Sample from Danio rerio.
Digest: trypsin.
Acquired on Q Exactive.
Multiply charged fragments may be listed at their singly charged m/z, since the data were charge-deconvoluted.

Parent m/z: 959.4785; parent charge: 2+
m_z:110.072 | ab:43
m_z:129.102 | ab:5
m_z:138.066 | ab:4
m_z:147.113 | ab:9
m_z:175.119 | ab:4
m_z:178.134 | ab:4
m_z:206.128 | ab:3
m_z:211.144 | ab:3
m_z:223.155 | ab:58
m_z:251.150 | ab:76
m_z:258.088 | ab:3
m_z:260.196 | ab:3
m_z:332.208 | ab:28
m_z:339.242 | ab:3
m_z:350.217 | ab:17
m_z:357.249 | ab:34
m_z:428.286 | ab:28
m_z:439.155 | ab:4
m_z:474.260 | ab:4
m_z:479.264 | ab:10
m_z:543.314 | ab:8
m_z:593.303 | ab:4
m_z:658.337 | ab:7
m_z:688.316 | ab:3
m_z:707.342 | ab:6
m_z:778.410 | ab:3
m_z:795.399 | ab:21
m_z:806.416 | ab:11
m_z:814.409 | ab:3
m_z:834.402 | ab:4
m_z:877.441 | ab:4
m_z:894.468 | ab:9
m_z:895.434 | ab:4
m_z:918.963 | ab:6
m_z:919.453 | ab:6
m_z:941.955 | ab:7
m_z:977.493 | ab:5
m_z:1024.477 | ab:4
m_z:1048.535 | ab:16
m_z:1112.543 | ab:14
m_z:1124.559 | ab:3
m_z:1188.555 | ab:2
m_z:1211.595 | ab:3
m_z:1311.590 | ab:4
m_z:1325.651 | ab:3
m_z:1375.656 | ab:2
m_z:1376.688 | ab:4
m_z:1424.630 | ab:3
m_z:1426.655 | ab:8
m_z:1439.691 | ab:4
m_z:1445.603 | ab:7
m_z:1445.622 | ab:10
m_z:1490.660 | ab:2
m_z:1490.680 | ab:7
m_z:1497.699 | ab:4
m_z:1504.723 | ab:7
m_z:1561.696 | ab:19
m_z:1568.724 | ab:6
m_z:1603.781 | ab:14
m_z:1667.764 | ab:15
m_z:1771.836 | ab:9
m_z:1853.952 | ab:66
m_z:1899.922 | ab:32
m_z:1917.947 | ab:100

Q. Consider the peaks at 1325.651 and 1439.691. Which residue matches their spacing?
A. The gap equals 114.040 and corresponds to asparagine (N), which has a residue mass of 114.043.

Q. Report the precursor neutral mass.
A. 1916.942 Da, obtained as 2 × (m/z − 1.00728).

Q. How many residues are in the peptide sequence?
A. The peptide has 17 residues.

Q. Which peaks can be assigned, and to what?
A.
ion	m/z
imm. H	110.072
y1-H2O	129.102
y1	147.113
int(PL)	211.144
a2	223.155
b2	251.150
y2	260.196
b3-H2O	332.208
b3	350.217
y3	357.249
y4	428.286
int(HDDA)	439.155
b4	479.264
y5	543.314
b5	593.303
y6	658.337
b12++	688.316
b6	707.342
y7	795.399
b7	806.416
y15++	834.402
b8	877.441
y8	894.468
b9	1024.477
y10-CH4SO	1048.535
y10	1112.543
y11	1211.595
y12	1325.651
b12	1375.656
y13	1439.691
b13	1490.660
b14-CH4SO	1497.699
b14	1561.696
y14	1568.724
b16	1771.836
parent	1917.947

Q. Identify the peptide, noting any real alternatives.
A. {"HLVENNVAM[Oxidation]VHDDAPLK": "99%"}